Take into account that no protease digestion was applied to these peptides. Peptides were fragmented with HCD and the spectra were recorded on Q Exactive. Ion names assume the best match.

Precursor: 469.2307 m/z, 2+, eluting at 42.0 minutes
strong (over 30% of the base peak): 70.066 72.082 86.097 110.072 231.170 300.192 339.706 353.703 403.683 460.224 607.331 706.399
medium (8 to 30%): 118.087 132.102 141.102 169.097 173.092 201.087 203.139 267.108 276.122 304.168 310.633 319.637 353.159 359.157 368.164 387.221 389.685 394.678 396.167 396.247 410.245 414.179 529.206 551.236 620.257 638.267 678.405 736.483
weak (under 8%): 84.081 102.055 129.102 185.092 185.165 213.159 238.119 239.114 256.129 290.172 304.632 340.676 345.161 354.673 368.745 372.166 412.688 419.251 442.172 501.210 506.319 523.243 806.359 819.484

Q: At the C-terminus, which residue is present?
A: L/I = leucine or isoleucine.

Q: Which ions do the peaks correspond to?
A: y1 (132.102); y2 (203.139); y3 (300.192); y4 (387.221); b2 (267.108); b3 (414.179); b4 (551.236); b4++ (276.122); b5 (638.267); b5++ (319.637); b6++ (368.164); b7 (806.359); b7++ (403.683); b3-H2O (396.167); b5-H2O (620.257); b5-H2O++ (310.633); b6-H2O++ (359.157); b7-H2O++ (394.678); a2 (239.114); a4 (523.243); precursor-H2O++ (460.224); internal PA-CO (141.102); internal PA (169.097); internal SP (185.092); internal SPA-H2O (238.119); internal SPA (256.129); internal FHS (372.166); internal EFHS (501.210); immonium P (70.066); immonium L/I (86.097); immonium E (102.055); immonium H (110.072)

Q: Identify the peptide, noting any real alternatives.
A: HEFHSPAL
Certainty: confident

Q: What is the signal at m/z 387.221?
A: m/z 387.221: y4, the last 4 residues (SPAL), charge 1+.

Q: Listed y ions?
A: y1, y2, y3 and y4.

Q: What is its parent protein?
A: EH domain-containing protein 3 (EHD3, Q9NZN3), residues 43 to 50; it is shared, with other genes numbering 2.

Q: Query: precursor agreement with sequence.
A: Referenced to the computed m/z of 469.2300, the error is +1.6 ppm.